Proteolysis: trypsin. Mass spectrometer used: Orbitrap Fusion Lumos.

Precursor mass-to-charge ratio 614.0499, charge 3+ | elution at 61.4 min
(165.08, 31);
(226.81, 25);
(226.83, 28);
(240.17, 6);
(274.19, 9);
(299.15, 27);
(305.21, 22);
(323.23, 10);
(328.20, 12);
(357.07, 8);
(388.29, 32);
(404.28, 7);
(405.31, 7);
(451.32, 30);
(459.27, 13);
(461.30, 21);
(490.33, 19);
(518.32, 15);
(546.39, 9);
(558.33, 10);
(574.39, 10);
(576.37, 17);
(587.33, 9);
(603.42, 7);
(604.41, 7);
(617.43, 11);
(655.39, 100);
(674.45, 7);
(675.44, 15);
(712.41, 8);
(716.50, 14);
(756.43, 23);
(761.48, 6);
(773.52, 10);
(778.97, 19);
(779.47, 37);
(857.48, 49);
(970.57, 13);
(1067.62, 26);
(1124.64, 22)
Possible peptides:
- VAIK(+304.21)GPLTTPVGGGIR	99%
Modified residues: a TMTpro tag on K4
Monoisotopic mass: 1839.1267 Da
Precursor error: +0.7 ppm
Backbone bonds with an ion: 9 of 15
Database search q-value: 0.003
Precursor neutral mass: 1839.128 Da
Residues whose order the peaks leave open: V1-I3, G12-R16
Marked peaks: cleaved tag (305.21) | y7++ (328.20) | y5 (459.27) | int. K(+304.21)G (490.33) | int. IK(+304.21) (546.39) | y6 (558.33) | int. IK(+304.21)G (603.42) | int. AIK(+304.21) (617.43) | y7 (655.39) | int. AIK(+304.21)G (674.45) | b4 (716.50) | y8 (756.43) | b5 (773.52) | y13++ (778.97) | y9 (857.48) | y10 (970.57) | y11 (1067.62) | y12 (1124.64)